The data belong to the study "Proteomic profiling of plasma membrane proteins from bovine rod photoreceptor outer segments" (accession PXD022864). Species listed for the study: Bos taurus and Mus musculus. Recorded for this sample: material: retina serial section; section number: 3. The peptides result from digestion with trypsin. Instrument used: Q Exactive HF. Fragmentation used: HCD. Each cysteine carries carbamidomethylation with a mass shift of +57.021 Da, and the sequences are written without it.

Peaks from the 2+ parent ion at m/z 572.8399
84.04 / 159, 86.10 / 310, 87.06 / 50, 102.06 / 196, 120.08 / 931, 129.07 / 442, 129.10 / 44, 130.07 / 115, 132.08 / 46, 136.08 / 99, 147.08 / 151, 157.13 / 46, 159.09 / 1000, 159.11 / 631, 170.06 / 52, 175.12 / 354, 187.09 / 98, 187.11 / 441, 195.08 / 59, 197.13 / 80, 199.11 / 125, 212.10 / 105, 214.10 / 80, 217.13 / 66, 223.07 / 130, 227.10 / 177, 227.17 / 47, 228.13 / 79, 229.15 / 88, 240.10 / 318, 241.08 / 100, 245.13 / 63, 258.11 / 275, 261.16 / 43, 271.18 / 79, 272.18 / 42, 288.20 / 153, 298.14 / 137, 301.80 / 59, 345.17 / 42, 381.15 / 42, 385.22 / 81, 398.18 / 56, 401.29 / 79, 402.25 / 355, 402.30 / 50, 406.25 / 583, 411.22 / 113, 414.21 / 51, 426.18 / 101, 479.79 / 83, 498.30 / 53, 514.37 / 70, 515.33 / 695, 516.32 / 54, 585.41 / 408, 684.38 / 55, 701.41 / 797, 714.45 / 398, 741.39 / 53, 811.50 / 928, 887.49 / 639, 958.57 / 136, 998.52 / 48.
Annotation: 120.08 (immonium F); 811.50 (y7); 159.11 (a2); 406.25 (y7++); 187.11 (b2); 585.41 (y5); 714.45 (y6); 175.12 (y1); 86.10 (immonium L/I); 102.06 (immonium E); 227.10 (internal PE); 84.04 (immonium E-H2O); 288.20 (y2); 298.14 (internal PEA); 958.57 (y8); 199.11 (internal PE-CO); 411.22 (internal PEAI); 479.79 (y8++); 271.18 (y2-NH3); 401.29 (y3); 514.37 (y4); 217.13 (internal FP-CO); 245.13 (internal FP); 227.17 (internal II)
Candidate peptides:
1. SVFPEAIIIR: confident, 99%
Formula: C54H89N13O14; Theoretical neutral mass: 1143.6652 Da; Share of listed intensity explained: 50%; Protein: NADH dehydrogenase [ubiquinone] 1 alpha subcomplex subunit 9, mitochondrial (Ndufa9, Q9DC69); Position in protein: 193-202; Organism: Mus musculus; Observed mass: 1143.665 Da; Stretches of unproven order: S1-V2